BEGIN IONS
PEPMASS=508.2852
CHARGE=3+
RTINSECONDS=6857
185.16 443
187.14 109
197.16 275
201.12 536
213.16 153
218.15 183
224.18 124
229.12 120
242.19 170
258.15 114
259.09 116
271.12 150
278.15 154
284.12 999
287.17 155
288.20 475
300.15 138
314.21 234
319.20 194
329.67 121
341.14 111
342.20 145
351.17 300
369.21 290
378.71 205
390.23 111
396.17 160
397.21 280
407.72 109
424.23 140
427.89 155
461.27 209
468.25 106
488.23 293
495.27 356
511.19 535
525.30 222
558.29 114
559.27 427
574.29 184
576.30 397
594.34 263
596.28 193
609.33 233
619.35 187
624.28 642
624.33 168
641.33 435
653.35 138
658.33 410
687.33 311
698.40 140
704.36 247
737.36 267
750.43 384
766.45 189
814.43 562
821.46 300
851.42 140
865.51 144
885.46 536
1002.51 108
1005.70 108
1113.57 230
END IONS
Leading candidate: KLPADIAGVVAHGM[+15.9949]K [very strong]
Modified residues: oxidation on M14
Calculated mass: 1521.8337 Da
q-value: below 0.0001
Source protein: Glutamine synthetase (glnA, Q8KCK4)
Protein positions: 44-58
Protein's organism: Chlorobaculum tepidum
Stretches of unproven order: K1-L2, P3-A4, G13-K15
Matched peaks:
m/z 224.18: b2-H2O
m/z 242.19: b2
m/z 284.12: internal-PAD
m/z 287.17: y3-CH4SO
m/z 300.15: internal-ADI
m/z 329.67: y6^2
m/z 351.17: y3
m/z 397.21: internal-LPAD
m/z 407.72: y8^2
m/z 424.23: y4-CH4SO
m/z 427.89: y13^3
m/z 468.25: internal-PADIA
m/z 488.23: y4
m/z 495.27: y5-CH4SO
m/z 525.30: b5
m/z 559.27: y5
m/z 594.34: y6-CH4SO
m/z 609.33: y13-CH4SO^2
m/z 641.33: y13^2
m/z 658.33: y6
m/z 750.43: y8-CH4SO
m/z 766.45: b8
m/z 814.43: y8
m/z 821.46: y9-CH4SO
m/z 865.51: b9
m/z 885.46: y9
m/z 1113.57: y11

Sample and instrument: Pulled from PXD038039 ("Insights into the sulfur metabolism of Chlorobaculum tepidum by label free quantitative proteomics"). The sample material stems from Chlorobaculum tepidum TLS. Conditions of this sample: material: whole cell lysate; time: 40 hours post incubation. The protein sample was treated with trypsin for digestion. Fragmentation method: HCD.